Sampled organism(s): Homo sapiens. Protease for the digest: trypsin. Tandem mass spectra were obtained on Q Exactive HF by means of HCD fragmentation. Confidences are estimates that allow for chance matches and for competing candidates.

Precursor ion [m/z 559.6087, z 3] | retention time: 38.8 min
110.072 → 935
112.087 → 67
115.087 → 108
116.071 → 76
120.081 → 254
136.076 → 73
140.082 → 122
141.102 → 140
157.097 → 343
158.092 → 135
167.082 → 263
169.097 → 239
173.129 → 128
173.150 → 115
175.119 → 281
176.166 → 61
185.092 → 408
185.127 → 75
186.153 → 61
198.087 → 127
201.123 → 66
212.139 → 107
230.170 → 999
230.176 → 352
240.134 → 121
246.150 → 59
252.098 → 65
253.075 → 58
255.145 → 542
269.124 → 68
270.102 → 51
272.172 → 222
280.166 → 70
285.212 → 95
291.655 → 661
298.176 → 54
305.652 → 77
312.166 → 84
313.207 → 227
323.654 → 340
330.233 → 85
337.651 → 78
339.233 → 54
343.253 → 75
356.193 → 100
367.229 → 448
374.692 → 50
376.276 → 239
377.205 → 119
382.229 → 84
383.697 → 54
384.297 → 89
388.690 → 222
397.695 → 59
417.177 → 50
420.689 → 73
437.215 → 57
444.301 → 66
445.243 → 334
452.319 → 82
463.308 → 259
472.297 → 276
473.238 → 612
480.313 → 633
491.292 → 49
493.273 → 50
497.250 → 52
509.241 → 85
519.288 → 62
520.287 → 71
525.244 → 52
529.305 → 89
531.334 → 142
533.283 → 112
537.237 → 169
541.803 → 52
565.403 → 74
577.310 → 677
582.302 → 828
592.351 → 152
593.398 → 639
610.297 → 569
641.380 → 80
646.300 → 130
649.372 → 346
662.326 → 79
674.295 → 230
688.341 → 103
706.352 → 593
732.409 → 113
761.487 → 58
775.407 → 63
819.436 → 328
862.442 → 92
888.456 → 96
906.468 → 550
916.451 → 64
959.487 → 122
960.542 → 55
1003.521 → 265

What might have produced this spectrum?
(tmt)-M(ox)C(cam)HPSIEGFTPR
Estimated probability: 99%

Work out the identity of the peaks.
{"110.07": "imm(H)", "112.09": "imm(R-NH3)", "120.08": "imm(F)", "158.09": "y1-NH3", "175.12": "y1", "230.17": "tag ion", "255.15": "y2-NH3", "272.17": "y2", "280.17": "int. PSI-H2O", "298.18": "int. PSI", "337.65": "b3^2", "356.19": "y3-NH3", "377.21": "b1", "420.69": "b5-H2O^2", "473.24": "b2-CH4SO", "509.24": "a2", "520.29": "y4", "537.24": "b2", "577.31": "y5", "610.30": "b3-CH4SO", "646.30": "a3", "674.30": "b3", "688.34": "y6-H2O", "706.35": "y6", "819.44": "y7", "888.46": "y8-H2O", "906.47": "y8", "1003.52": "y9"}

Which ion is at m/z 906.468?
m/z 906.468 is identified as y8, representing the last 8 residues (SIEGFTPR), charge 1+.

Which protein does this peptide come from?
Carbamoyl-phosphate synthase [ammonia], mitochondrial (CPS1, P31327), residues 815 to 826.

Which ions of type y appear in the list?
y1, y2, y4, y5, y6, y7, y8 and y9.

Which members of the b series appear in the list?
b1, b2 and b3.